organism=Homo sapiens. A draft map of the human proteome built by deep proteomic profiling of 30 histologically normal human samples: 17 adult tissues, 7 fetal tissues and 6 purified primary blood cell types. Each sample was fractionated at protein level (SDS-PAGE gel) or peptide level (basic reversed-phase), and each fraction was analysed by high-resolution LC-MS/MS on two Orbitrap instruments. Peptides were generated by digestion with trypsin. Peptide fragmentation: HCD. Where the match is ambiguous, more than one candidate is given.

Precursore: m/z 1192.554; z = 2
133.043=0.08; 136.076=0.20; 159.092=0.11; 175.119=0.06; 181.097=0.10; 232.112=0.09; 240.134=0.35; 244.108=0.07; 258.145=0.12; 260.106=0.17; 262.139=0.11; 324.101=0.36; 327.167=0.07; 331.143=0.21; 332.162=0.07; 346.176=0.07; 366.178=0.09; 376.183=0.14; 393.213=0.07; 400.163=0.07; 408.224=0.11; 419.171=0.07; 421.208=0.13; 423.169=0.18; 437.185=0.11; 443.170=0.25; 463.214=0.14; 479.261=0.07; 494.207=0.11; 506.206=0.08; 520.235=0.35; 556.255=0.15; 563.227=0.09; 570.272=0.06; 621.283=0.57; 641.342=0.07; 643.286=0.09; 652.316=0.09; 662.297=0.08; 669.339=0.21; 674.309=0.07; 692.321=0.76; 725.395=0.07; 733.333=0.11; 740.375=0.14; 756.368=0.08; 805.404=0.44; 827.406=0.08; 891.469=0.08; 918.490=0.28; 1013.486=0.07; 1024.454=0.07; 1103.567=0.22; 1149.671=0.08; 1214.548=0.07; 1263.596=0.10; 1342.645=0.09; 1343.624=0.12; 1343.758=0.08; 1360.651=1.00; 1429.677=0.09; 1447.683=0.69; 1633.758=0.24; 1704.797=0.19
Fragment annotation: 262.139 y2 +DK, 376.183 y3 +N, 463.214 y4 +S, 520.235 y5 +G, 621.283 y6 +T, 692.321 y7 +A, 805.404 y8 +L, 918.490 y9 +L, 1103.567 y11 +GQ, 1263.596 y12 +C[+57.0215], 1360.651 y13 +P, 1447.683 y14 +S, 1633.758 y15 +W, 1704.797 y16 +A, 258.145 b3 +GSI, 421.208 b4 +Y, 1024.454 b9, 674.309 y7-H2O, 1342.645 y13-H2O, 1343.624 y13-NH3, 1429.677 y14-H2O, 240.134 b3-H2O, 563.227 b5-H2O, 662.297 b6-H2O, 733.333 b7-H2O, 393.213 a4, 232.112 internal-C[+57.0215]V-CO, 260.106 internal-C[+57.0215]V, 324.101 internal-YC[+57.0215], 331.143 internal-C[+57.0215]VA, 423.169 internal-YC[+57.0215]V, 437.185 internal-IYC[+57.0215], 443.170 internal-PC[+57.0215]GQ, 494.207 internal-YC[+57.0215]VA, 556.255 internal-PC[+57.0215]GQL, 669.339 internal-PC[+57.0215]GQLL, 133.043 imm C(cam), 136.076 imm Y, 159.092 imm W
Peptide call: GSIYC[+57.0215]VAWSPC[+57.0215]GQLLATGSNDK
Posterior probability: 0.99
Also possible: none close
Chemical formula: C102H158N28O34S2
Protein's organism: Homo sapiens
Neutral mass: 2383.093 Da
Order taken from the database: G1-I3, C5-V6, G12-Q13, D21-K22